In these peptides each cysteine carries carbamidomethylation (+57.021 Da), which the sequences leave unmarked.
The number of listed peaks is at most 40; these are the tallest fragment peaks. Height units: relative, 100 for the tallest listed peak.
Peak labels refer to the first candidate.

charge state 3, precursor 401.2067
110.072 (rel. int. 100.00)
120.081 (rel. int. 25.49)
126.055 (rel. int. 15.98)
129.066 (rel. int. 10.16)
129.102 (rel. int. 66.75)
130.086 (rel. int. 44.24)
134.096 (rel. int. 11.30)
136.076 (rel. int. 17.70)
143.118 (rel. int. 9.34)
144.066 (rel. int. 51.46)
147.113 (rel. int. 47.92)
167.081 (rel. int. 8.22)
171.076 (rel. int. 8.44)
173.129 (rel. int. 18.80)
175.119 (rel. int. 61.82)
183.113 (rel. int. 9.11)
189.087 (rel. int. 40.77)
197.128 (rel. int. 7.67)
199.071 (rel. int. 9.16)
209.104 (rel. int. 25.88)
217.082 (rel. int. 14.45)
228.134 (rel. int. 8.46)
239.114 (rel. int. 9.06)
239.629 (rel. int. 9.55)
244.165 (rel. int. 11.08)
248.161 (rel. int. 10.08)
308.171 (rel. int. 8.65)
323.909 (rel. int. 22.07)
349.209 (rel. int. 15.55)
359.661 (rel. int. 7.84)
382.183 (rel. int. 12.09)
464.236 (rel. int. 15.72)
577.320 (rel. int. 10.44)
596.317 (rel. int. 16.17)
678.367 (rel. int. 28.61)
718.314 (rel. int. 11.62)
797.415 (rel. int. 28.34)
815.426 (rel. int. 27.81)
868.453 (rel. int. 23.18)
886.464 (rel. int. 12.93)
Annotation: 147.11 y1, 248.16 y2, 349.21 y3, 464.24 y4, 577.32 y5, 678.37 y6, 815.43 y7, 886.46 y8, 217.08 b2, 129.10 y1-H2O, 130.09 y1-NH3, 797.42 y7-H2O, 868.45 y8-H2O, 199.07 b2-H2O, 189.09 a2, 209.10 internal-AH, 239.11 internal-HT, 308.17 internal-VAH, 110.07 immonium H
Top candidate: DTVAHTIDTTK
Confidence: tentative, 55%
Other contenders: DTVAHTLDTTK [tentative, 45%]
I/L variants: identical fragment masses.
Observed mass: 1200.598 Da

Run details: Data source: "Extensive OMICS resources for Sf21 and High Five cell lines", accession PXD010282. The study's record names Spodoptera frugiperda and Trichoplusia ni. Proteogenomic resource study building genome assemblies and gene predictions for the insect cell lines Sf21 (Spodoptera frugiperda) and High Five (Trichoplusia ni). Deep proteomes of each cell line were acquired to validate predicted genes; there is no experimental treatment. Experimental condition: strain: Sf21; material: cells; extract: tryptic peptides, high pH reversed-phase prefractionated; method: MaxQuant Andromeda peak list, HCD FTMS. The proteins were cleaved with trypsin. These are deconvoluted peaks, so an ion of higher charge, the precursor included, can appear at its 1+ m/z.